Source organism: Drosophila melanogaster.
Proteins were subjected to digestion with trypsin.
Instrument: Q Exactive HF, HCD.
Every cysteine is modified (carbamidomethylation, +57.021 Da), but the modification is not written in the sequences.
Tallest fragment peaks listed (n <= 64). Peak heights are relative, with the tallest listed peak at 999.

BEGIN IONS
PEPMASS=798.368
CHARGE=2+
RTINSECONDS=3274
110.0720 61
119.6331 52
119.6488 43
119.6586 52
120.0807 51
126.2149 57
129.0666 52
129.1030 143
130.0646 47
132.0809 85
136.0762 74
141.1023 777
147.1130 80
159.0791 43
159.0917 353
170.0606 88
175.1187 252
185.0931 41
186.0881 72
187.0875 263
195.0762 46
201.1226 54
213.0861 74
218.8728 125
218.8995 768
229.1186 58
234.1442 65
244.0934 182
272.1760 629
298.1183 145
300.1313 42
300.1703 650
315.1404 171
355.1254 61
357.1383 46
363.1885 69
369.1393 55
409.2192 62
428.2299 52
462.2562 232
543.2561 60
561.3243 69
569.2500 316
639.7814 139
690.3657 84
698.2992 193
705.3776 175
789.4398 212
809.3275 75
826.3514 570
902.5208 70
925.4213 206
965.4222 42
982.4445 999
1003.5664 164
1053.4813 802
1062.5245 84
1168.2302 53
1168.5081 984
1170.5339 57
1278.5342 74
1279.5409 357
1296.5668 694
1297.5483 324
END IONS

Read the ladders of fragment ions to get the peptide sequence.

At charge 2+, a precursor m/z of 798.368 gives a neutral mass of 1594.721 Da.

Take water plus a proton (19.018) as the start and read the y series from the C-terminus:
y1 175.1187: +156.1009 = R
y3 409.2192: +234.1005 = a mass that would fit A + Y, or F + S, or H + P
y4 569.2500: +160.0308 = C(+57.02)
y5 698.2992: +129.0492 = E
y6 826.3514: +128.0522 = Q
y7 925.4213: +99.0699 = V
y8 982.4445: +57.0232 = G
y9 1053.4813: +71.0368 = A
y10 1168.5081: +115.0268 = D
y11 1296.5668: +128.0587 = Q
Last y -> MH+ (whole peptide): 299.16 = a mass that would fit L/I + W

b-ion ladder, read starting at the N-terminus, from a single proton (1.007):
b2 300.1703: +299.1630 = a mass that would fit L/I + W
b3 428.2299: +128.0596 = Q
b4 543.2561: +115.0262 = D

Partial sequence: <299.1630>QDAGVQEC<234.1005>R.

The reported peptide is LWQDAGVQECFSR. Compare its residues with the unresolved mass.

299.1630 = LW (calculated 299.163)
234.1005 = FS (calculated 234.100)
Peptide mass: 1594.720 Da (calculated).

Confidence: secure, 99%
Fragment annotation: 120.0807 = Imm-F; 129.0666 = internal AG; 159.0917 = Imm-W; 175.1187 = y1; 244.0934 = internal QD; 272.1760 = a2; 300.1703 = b2; 409.2192 = y3; 428.2299 = b3; 543.2561 = b4; 569.2500 = y4; 639.7814 = y11-H2O^2; 698.2992 = y5; 809.3275 = y6-NH3; 826.3514 = y6; 925.4213 = y7; 965.4222 = y8-NH3; 982.4445 = y8; 1053.4813 = y9; 1168.5081 = y10; 1279.5409 = y11-NH3; 1296.5668 = y11
Another precursor seems to contribute: ETSSGETIVEVDLSK (2+), giving 147.1130 = y1; 234.1442 = y2; 462.2562 = y4; 561.3243 = y5; 690.3657 = y6; 789.4398 = y7; 902.5208 = y8; 1003.5664 = y9